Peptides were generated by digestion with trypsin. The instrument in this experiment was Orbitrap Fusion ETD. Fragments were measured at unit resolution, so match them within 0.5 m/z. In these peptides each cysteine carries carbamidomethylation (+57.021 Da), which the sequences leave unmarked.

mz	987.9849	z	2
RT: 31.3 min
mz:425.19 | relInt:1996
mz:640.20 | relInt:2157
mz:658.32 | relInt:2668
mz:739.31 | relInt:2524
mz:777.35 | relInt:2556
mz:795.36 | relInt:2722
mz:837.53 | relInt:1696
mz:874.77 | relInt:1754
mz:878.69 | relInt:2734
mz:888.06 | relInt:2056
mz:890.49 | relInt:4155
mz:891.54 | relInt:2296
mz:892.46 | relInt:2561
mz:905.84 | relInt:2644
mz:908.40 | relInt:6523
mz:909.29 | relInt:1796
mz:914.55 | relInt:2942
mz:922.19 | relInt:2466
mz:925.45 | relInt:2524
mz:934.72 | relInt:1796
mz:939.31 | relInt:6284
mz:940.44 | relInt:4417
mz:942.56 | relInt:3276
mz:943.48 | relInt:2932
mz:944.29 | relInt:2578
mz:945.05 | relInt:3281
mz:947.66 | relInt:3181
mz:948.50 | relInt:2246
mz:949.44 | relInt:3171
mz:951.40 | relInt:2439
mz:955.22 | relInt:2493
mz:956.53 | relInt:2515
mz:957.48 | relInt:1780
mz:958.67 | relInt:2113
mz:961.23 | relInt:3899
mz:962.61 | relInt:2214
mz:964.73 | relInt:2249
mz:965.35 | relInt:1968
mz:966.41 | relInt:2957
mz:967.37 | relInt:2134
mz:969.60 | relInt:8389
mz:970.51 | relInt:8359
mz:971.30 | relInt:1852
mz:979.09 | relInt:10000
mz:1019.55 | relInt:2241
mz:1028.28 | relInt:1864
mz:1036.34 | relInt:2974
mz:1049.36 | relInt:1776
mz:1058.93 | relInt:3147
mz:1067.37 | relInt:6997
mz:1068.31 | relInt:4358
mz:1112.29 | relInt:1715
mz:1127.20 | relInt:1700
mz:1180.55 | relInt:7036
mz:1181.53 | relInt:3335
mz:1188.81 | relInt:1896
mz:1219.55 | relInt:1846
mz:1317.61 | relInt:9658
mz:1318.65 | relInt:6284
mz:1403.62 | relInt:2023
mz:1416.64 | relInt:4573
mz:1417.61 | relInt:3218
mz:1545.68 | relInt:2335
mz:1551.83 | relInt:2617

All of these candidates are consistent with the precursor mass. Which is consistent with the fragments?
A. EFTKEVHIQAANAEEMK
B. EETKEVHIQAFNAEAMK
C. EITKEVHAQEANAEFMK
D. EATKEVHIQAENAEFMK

Option: D; peptide: EATKEVHIQAENAEFMK. Series b and y, matched ions: 2 for A, 2 for B, 8 for C and 15 for D.

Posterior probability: 99%
Ion assignments:
m/z 425.19: y3
m/z 640.20: b6-18
m/z 658.32: b6
m/z 739.31: y6
m/z 777.35: b7-18
m/z 795.36: b7
m/z 837.53: y14^2+
m/z 888.06: y15^2+
m/z 908.40: b8
m/z 909.29: b8 isotope
m/z 939.31: y8
m/z 940.44: y8 isotope
m/z 979.09: precursor-18^2+
m/z 1036.34: b9
m/z 1049.36: y9-18
m/z 1067.37: y9
m/z 1068.31: y9 isotope
m/z 1180.55: y10
m/z 1181.53: y10 isotope
m/z 1219.55: b11-17
m/z 1317.61: y11
m/z 1318.65: y11 isotope
m/z 1403.62: b13-18
m/z 1416.64: y12
m/z 1417.61: y12 isotope
m/z 1545.68: y13